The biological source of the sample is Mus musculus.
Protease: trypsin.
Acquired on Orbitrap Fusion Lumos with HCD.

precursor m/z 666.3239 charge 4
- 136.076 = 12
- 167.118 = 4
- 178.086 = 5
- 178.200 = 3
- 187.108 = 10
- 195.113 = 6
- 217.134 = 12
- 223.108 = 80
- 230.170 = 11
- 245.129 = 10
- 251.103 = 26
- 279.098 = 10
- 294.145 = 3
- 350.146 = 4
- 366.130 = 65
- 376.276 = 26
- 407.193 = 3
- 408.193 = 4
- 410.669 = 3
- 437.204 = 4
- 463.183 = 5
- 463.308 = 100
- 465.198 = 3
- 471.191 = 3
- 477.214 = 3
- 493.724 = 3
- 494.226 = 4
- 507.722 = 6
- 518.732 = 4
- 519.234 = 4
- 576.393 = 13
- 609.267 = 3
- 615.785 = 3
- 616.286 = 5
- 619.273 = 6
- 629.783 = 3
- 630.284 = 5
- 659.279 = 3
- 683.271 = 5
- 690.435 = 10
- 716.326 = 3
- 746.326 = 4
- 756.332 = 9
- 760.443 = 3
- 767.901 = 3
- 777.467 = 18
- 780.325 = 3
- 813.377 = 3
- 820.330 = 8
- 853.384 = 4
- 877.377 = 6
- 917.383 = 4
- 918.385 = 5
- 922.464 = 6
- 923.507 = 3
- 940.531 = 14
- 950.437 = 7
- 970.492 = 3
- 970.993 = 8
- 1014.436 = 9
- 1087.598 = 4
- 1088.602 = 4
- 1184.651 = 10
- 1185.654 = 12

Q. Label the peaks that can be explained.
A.
- y1, 376.276
- y2, 463.308
- y3, 576.393
- y4, 690.435
- y5, 777.467
- y6, 940.531
- y7, 1087.598
- y8, 1184.651
- b2, 251.103
- b3, 366.130
- b4, 465.198
- y5-NH3, 760.443
- y6-NH3, 923.507
- a2, 223.108
- a4, 437.204
- internal-PP-CO, 167.118
- internal-PP, 195.113
- internal-PF-CO, 217.134
- internal-PF, 245.129
- internal-YD, 279.098
- internal-PDH, 350.146
- internal-PFY, 408.193
- internal-PPM(ox)E, 471.191
- internal-PFYSN, 609.267
- internal-PPM(ox)EPD, 683.271
- immonium Y, 136.076
- cleaved tag, 230.170
- y7 isotope, 1088.602
- y8 isotope, 1185.654

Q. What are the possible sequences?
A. SYDVPPPPM(ox)EPDHPFYSNISK(tmt), probability 85%

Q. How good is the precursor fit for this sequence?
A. From the calculated m/z, 666.3229, an error of +1.5 ppm follows.

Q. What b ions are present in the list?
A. b2, b3 and b4.

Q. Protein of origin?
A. Phosphoglycerate mutase 1 (Pgam1, Q9DBJ1), residues 118 to 138.